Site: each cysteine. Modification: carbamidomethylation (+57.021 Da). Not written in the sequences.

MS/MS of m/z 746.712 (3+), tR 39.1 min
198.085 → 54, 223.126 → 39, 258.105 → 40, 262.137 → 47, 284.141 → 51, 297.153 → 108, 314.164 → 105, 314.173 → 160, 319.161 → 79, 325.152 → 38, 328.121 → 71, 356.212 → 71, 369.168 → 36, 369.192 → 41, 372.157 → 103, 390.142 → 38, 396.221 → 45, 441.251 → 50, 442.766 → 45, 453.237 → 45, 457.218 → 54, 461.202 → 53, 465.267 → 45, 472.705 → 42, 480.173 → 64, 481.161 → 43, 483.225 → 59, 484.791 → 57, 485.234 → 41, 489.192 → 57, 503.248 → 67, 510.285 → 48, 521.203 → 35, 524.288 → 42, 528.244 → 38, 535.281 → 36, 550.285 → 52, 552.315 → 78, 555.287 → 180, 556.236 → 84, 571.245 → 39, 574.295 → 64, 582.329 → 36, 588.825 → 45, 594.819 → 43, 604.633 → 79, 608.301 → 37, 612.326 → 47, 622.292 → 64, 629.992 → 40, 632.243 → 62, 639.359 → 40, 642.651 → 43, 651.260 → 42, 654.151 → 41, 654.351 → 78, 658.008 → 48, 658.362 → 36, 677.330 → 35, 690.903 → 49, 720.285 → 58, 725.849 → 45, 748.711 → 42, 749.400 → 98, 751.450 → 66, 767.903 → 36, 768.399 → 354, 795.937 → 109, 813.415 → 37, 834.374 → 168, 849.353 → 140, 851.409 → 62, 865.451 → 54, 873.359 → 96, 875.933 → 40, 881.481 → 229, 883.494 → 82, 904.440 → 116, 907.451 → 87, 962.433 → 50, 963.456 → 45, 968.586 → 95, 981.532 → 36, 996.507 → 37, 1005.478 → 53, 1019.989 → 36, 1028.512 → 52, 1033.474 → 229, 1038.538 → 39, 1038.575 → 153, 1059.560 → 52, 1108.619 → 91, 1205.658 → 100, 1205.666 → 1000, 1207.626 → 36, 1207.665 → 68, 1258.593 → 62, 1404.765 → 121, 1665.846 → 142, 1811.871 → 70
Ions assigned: 262.137: y(2), 314.173: b(3), 319.161: y(3), 441.251: y(8)^2+, 510.285: y(10)-18^2+, 552.315: internal PAGVLN, 555.287: y(5), 574.295: b(5), 594.819: y(12)-17^2+, 654.351: y(6), 658.362: y(14)-18^2+, 768.399: y(7), 834.374: b(7), 881.481: y(8), 962.433: b(9), 1005.478: a(10), 1033.474: b(10), 1108.619: y(11), 1205.666: y(12), 1258.593: b(13), 1404.765: y(15), 1665.846: b(17)-18, 1811.871: y(18)
Proposed peptide: LAELM(ox)MEAGAPAGVLNVVHGDK
Posterior probability: 85%
Alternatives: LAELMM(ox)EAGAPAGVLNVVHGDK - 10%
These differ only in where the modification sits.
Mods: oxidation on M5
Chemical formula: C96H160N26O31S2
Explained intensity: 43%
Order not shown by the fragments: L1-E3, M6-E7, A8-G9, A12-G13, V18-H19, D21-K22

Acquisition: The sample analysed here came from Caulobacter vibrioides NA1000. Conditions of this sample: strain: NA1000; material: whole cells. The peptides result from digestion with trypsin. The instrument used was timsTOF Pro.